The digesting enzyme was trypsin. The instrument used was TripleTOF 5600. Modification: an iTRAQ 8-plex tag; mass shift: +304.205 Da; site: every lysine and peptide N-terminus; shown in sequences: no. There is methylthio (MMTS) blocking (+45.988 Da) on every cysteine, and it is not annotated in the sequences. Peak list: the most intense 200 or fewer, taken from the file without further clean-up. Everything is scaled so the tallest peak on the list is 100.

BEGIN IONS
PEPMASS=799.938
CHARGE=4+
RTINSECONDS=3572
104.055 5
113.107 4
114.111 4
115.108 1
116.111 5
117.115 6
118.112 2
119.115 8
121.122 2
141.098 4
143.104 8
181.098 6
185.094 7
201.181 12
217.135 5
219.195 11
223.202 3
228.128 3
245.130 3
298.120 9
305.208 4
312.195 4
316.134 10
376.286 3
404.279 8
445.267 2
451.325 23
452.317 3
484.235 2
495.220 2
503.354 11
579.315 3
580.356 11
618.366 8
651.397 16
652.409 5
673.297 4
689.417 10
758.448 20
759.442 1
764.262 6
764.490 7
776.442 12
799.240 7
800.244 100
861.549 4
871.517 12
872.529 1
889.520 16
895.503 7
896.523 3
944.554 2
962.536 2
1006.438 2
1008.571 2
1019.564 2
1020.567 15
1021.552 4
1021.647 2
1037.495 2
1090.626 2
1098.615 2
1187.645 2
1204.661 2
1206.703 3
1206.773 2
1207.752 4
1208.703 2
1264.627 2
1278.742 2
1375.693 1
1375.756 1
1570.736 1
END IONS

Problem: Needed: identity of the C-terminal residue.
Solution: K, lysine.

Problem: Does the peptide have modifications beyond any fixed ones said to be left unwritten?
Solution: The answer is no.

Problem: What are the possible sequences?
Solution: VVDASIMPSMVSGNLNAPTIMIAEK
Match probability: 0.99
Close rivals: nothing close

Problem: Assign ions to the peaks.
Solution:
m/z 451.325: y1
m/z 580.356: y2
m/z 651.397: y3
m/z 764.490: y4
m/z 895.503: y5
m/z 1206.703: y8
m/z 404.279: b1
m/z 503.354: b2
m/z 618.366: b3
m/z 689.417: b4
m/z 776.442: b5
m/z 889.520: b6
m/z 1020.567: b7
m/z 1204.661: b9
m/z 758.448: b5-H2O
m/z 871.517: b6-H2O
m/z 376.286: a1
m/z 217.135: int. IM-CO
m/z 245.130: int. IM
m/z 298.120: int. MPS-H2O
m/z 316.134: int. MPS
m/z 104.055: immonium M
m/z 113.107: tag reporter
m/z 114.111: tag reporter
m/z 115.108: tag reporter
m/z 116.111: tag reporter
m/z 117.115: tag reporter
m/z 118.112: tag reporter
m/z 119.115: tag reporter
m/z 121.122: tag reporter

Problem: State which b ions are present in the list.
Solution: b1, b2, b3, b4, b5, b6, b7 and b9.